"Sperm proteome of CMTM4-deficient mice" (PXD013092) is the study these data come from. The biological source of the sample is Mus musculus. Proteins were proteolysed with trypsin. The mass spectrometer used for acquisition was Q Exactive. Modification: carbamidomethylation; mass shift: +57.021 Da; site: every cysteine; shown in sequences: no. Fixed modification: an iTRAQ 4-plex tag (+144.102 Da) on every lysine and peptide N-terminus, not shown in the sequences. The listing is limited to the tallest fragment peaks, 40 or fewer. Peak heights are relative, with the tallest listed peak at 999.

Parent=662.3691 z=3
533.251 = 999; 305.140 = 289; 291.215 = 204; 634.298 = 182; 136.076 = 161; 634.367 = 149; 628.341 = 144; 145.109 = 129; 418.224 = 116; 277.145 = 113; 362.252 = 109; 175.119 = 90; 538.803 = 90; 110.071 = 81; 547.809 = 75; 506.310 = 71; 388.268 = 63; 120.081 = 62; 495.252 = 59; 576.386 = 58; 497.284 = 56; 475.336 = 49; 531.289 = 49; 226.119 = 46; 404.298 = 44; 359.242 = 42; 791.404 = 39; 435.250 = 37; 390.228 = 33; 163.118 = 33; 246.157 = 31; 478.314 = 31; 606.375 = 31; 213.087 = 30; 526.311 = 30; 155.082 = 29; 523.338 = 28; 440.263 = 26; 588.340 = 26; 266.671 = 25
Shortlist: {"TLFQPQTGTYQTLAK": "99%"}
PTMs: only the fixed ones | Elemental formula: C85[13C]6H145N21[15N]2O26 | Backbone bonds with an ion: 8 of 14 | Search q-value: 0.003 | Species: Mus musculus | Residues whose order the peaks leave open: P5-Q11
Peak assignments:
120.081	immonium F
136.076	immonium Y
145.109	cleaved tag
246.157	b1
291.215	y1
359.242	b2
362.252	y2
475.336	y3
478.314	a3
506.310	b3
576.386	y4
606.375	a4
634.367	b4